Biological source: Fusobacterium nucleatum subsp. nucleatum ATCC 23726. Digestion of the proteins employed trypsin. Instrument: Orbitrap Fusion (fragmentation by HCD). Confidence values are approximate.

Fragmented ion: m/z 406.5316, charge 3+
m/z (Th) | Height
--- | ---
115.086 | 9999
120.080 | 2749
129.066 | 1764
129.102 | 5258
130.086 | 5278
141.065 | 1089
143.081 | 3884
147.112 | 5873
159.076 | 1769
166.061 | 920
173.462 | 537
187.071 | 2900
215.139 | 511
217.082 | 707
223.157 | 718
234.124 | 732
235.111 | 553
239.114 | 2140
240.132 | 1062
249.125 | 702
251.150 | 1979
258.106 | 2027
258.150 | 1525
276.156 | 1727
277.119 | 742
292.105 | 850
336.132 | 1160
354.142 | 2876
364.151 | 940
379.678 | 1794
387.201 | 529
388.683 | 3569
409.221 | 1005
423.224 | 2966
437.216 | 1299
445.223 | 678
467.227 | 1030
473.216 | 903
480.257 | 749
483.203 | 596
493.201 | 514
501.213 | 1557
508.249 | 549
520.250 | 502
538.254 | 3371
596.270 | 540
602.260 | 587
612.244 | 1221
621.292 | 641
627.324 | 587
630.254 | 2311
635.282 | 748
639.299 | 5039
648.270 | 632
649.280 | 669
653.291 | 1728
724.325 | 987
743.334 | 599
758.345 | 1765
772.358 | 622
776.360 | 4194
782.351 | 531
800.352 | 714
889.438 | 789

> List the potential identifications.
AAGEIHTDFEK (near certain)

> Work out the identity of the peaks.
115.086 → a2
120.080 → Imm-F
129.066 → int AG
129.102 → y1-H2O
130.086 → y1-NH3
143.081 → b2
147.112 → y1
159.076 → int GE-CO
187.071 → int GE
217.082 → int TD
223.157 → int IH-CO
239.114 → int HT
249.125 → int FE-CO
251.150 → int IH
258.150 → y2-H2O
276.156 → y2
277.119 → int FE
336.132 → int HTD-H2O
354.142 → int HTD
364.151 → int TDF
379.678 → y6-H2O++
388.683 → y6++
423.224 → y3
437.216 → int GEIH
445.223 → y7++
467.227 → int IHTD
501.213 → int HTDF
520.250 → y4-H2O
538.254 → y4
621.292 → y5-H2O
639.299 → y5
758.345 → y6-H2O
776.360 → y6
889.438 → y7

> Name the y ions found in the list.
y1, y2, y3, y4, y5, y6 and y7.